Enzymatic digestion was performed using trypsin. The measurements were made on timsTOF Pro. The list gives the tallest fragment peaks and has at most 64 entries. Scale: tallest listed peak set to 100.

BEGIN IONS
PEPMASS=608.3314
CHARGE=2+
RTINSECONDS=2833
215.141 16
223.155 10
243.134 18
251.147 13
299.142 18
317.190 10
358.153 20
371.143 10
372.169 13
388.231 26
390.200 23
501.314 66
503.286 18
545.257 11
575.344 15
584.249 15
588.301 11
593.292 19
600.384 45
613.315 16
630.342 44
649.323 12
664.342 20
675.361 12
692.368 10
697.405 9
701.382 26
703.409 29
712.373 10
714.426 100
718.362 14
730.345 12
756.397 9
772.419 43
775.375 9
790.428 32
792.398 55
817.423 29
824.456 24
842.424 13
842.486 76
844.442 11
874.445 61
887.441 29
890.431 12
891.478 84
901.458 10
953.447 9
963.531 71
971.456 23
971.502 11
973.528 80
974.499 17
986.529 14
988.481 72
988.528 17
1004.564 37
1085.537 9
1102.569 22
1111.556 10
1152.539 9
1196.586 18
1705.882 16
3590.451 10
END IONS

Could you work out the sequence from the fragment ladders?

Neutral precursor mass: 1214.648 Da, from m/z 608.3314 at charge 2+.

y ladder, starting at 19.018 for water plus a proton, read from the C-terminus:
y? 317.190: +298.172 = residues left unassigned
y? 388.231: +71.041 = A
y? 501.314: +113.083 = L/I
y? 600.384: +99.070 = V
y? 714.426: +114.042 = N
y? 842.486: +128.060 = Q
y? 973.528: +131.042 = M
y? 1102.569: +129.041 = E
Subtracting the last y ion from MH+: 113.09 = L/I

Combined: LEMQNVLA[298.172]. These steps give only the mass of each gap. Any L could be I.

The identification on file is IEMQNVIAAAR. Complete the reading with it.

- AAR: calculated 298.175, observed 298.172
Total: 1214.644 Da calculated, 1214.648 Da from the precursor.

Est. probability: 99%
Ions assigned:
a_2: 215.141
b_2: 243.134
y_3: 317.190
y_4: 388.231
y_5: 501.314
y_6: 600.384
y_7-NH3: 697.405
y_7: 714.426
y_8: 842.486
y_9: 973.528
y_10-NH3: 1085.537
y_10: 1102.569